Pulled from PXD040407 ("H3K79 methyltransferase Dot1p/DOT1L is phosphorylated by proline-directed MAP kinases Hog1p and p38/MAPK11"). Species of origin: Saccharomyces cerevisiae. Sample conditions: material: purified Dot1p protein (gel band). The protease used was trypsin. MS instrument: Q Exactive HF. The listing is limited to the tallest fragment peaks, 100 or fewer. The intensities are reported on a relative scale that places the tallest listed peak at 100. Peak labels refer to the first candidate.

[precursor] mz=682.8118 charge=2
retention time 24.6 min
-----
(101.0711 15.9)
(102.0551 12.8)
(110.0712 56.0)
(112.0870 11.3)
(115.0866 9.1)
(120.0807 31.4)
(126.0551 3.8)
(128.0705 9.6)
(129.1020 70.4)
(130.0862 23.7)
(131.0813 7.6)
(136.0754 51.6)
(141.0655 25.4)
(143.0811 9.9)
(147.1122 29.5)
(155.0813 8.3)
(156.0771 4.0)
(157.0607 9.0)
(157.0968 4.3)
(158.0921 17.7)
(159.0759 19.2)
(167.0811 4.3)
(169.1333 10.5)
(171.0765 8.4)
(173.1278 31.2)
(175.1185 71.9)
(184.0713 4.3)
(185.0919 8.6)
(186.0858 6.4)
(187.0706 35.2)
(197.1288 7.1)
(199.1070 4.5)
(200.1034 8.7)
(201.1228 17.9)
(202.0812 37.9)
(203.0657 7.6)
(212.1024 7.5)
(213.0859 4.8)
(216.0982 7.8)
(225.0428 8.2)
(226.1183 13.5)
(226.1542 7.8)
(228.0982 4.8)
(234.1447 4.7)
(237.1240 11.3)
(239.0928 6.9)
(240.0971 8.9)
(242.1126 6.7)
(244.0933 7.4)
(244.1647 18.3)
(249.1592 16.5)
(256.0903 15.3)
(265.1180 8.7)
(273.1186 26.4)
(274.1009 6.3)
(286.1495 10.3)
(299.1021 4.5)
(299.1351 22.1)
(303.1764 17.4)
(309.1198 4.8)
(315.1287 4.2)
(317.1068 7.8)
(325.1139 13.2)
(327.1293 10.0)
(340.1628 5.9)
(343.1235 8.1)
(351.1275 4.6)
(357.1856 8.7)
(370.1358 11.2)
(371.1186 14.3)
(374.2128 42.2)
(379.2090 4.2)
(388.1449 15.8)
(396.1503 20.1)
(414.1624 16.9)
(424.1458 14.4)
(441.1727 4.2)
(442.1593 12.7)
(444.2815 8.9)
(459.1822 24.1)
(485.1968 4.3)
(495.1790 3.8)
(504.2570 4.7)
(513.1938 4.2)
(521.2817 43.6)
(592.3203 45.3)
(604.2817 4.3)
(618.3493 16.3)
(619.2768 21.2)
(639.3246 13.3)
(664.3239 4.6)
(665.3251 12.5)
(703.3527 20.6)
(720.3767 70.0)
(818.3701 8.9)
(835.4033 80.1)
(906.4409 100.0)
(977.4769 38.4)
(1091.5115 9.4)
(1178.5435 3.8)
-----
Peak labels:
y1	175.12
y2	303.18
y3	374.21
y4	521.28
y5	592.32
y6	720.38
y7	835.40
y8	906.44
y9	977.48
y10	1091.51
y11	1178.54
b2	187.07
b3	274.10
b4	388.14
b5	459.18
y1-NH3	158.09
y2-NH3	286.15
y3-NH3	357.19
y4-NH3	504.26
y6-NH3	703.35
y7-NH3	818.37
b3-H2O	256.09
b4-H2O	370.14
b4-NH3	371.12
b5-H2O	441.17
b5-NH3	442.16
b6-NH3	513.19
a2	159.08
internal-AA-CO	115.09
internal-AA	143.08
internal-SN-H2O	184.07
internal-NA	186.09
internal-QA	200.10
internal-SN	202.08
internal-DS	203.07
internal-DQ-CO	216.10
internal-DQ	244.09
internal-SNA	273.12
internal-ADQ	315.13
internal-DSN	317.11
imm Q	101.07
imm R-NH3	112.09
imm F	120.08
Peptide matches: {"ADSNAADQAFAQR": "99%"}
Mods: none
Chemical formula: C55H85N19O22
Precursor error: -1.9 ppm
Share of listed intensity explained: 56%
Bond coverage: 11 of 12
Neutral mass: 1363.609 Da
Specificity: one end was not made by the enzyme
Order not fixed by the main ion series: A1-D2